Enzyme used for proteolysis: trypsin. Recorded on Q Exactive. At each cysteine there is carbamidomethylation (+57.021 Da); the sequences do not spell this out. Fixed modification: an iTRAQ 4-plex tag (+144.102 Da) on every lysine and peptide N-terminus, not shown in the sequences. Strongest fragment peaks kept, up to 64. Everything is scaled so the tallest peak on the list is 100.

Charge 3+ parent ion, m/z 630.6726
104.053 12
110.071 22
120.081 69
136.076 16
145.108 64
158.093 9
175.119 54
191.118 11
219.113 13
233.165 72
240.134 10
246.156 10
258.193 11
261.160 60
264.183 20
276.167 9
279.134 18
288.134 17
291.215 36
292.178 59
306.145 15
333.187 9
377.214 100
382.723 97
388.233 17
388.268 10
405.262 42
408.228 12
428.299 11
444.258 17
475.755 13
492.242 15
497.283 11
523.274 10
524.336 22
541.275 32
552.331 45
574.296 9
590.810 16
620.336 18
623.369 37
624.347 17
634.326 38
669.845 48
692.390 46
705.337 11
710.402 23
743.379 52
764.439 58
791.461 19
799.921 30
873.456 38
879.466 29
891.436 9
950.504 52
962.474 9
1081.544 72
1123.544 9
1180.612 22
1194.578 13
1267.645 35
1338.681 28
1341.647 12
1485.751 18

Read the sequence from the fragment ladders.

Precursor: m/z 630.6726; charge: 3+; neutral mass: 1888.996 Da.

y ions: C-terminus first, starting mass water plus a proton (19.018):
y1 175.119: +156.101 = R
y2 276.167: +101.048 = T
y3 377.214: +101.047 = T
y4 492.242: +115.028 = D
y5 764.439: +272.197 = K(+144.10)
y6 879.466: +115.027 = D
y7 950.504: +71.038 = A
y8 1081.544: +131.040 = M
y9 1180.612: +99.068 = V
y10 1267.645: +87.033 = S
y11 1338.681: +71.036 = A
y12 1485.751: +147.070 = F
Taking the last y ion from MH+ leaves 404.25 = a gap that could be F + L/I, after taking off the terminal +144.10

b ladder from the N-terminus, baseline proton = 1.007:
b1 292.178: +291.171 = F with the terminal +144.10
b2 405.262: +113.084 = L/I
b3 552.331: +147.069 = F
b4 623.369: +71.038 = A
b5 710.402: +87.033 = S

Answer: the peptide is FLFASVMADKDTTR, with calculated mass 1888.996 Da. Note that the steps do not separate L from I.

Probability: 99%
Annotation:
- 377.21: y3
- 382.72: y5²⁺
- 1081.54: y8
- 233.17: internal LF-CO
- 120.08: immonium F
- 145.11: whole tag
- 261.16: internal LF
- 292.18: b1
- 764.44: y5
- 175.12: y1
- 743.38: y12²⁺
- 950.50: y7
- 669.85: y11²⁺
- 692.39: b5-H2O
- 552.33: b3
- 405.26: b2
- 634.33: y10²⁺
- 623.37: b4
- 1267.65: y10
- 541.28: y8²⁺
- 799.92: y13²⁺
- 879.47: y6
- 1338.68: y11
- 710.40: b5
- 1180.61: y9
- 524.34: a3
- 264.18: a1
- 791.46: b6-H2O
- 1485.75: y12
- 288.13: internal FAS-H2O
- 388.23: internal DK
- 590.81: y9²⁺
- 306.15: internal FAS
- 492.24: y4
- 219.11: internal FA
- 475.76: y7²⁺
- 104.05: immonium M
- 191.12: internal FA-CO
- 574.30: internal ADKD
- 276.17: y2
- 158.09: y1-NH3